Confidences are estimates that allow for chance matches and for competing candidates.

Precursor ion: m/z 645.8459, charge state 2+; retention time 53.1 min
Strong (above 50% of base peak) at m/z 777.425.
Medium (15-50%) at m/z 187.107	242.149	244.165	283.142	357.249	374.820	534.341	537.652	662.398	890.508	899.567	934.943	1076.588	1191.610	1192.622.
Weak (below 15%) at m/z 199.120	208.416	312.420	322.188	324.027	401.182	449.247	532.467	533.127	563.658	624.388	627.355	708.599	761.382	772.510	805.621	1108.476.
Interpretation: VDWLDQLVFR [99%]
Formula: C61H91N15O16; Calculated monoisotopic mass: 1289.6768 Da; Explained intensity: 50%; Bonds covered: 7 of 9; From protein: Phosphatidylinositol 3-kinase VPS34 (CTHT_0013240, G0S1D8); Residues: 202-211; Protein's organism: Chaetomium thermophilum; Residues whose order the peaks leave open: L7-V8, F9-R10
Identified fragments:
- y2+, 322.188
- y4+, 534.341
- y5+, 662.398
- y6+, 777.425
- y7+, 890.508
- y8+, 1076.588
- y9+, 1191.610
- b3+, 401.182
- a2+, 187.107
- internal-QL, 242.149
- y9+ isotope, 1192.622

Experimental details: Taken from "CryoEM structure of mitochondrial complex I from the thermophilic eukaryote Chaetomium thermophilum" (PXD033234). This one is from Thermochaetoides thermophila. Sample conditions: material: purified mitochondrial complex I. Digestion enzyme: trypsin. The instrument in this experiment was Orbitrap Fusion Lumos; ions were fragmented by HCD.